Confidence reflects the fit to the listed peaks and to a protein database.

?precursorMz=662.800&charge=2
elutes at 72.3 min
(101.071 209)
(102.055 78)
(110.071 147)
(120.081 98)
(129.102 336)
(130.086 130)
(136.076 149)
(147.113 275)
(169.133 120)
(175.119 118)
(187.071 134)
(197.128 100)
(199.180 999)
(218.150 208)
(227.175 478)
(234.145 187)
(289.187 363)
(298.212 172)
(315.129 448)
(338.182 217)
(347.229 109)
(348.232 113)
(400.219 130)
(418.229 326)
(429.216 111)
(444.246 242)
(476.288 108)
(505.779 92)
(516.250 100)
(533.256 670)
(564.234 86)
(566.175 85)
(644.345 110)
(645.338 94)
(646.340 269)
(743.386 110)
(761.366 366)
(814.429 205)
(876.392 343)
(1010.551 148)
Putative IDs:
#1 ILAC[Trioxidation]DDLDEAAK - 0.90
PTMs: trioxidation on C4
Formula: C53H89N13O24S
Theoretical neutral mass: 1323.5864 Da
Backbone bonds with an ion: 10 of 11
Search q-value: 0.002
Protein's organism: Mus musculus
Precursor neutral mass: 1323.585 Da
Matched peaks: [(147.113, "y1"), (218.150, "y2"), (289.187, "y3"), (418.229, "y4"), (533.256, "y5"), (646.340, "y6"), (761.366, "y7"), (876.392, "y8"), (227.175, "b2"), (298.212, "b3"), (564.234, "b5"), (129.102, "y1-H2O"), (130.086, "y1-NH3"), (400.219, "y4-H2O"), (199.180, "a2"), (102.055, "imm. E")]

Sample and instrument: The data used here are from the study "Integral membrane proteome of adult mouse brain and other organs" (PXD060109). Sample organism: Mus musculus. The sample: genotype: wild type; material: skeletal muscle; extract: integral membrane fraction (carbonate-extracted); time: adult. The proteins were cleaved with trypsin.